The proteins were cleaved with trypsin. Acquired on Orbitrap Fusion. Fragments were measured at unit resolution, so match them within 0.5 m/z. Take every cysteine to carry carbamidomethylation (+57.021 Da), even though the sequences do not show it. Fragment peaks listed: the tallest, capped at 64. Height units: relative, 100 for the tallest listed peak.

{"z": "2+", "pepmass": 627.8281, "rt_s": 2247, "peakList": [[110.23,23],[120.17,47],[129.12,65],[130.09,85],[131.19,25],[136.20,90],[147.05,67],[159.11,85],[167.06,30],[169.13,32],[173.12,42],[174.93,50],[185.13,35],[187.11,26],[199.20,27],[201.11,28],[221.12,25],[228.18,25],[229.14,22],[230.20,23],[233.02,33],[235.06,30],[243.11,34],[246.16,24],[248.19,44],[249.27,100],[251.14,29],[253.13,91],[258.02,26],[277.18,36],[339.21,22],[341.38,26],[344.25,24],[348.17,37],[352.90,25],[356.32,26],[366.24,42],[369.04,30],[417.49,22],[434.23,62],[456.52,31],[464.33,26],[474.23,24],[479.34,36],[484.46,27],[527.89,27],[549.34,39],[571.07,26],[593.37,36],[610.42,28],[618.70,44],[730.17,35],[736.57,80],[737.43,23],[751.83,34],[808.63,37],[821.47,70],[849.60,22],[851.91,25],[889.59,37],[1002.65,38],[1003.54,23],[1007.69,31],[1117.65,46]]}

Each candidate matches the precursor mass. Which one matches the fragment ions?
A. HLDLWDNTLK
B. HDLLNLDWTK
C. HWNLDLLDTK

B
Series b and y, matched ions: 6 for A, 13 for B and 5 for C.

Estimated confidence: 99%
Fragment ions:
147.05,y1
248.19,y2
434.23,y3
549.34,y4
889.59,y7
1002.65,y8
1117.65,y9
253.13,b2
366.24,b3
479.34,b4
593.37,b5
821.47,b7
1007.69,b8
129.12,y1-H2O
230.20,y2-H2O
235.06,b2-H2O
348.17,b3-H2O
618.70,p-H2O²⁺
159.11,W immonium
1003.54,y8+i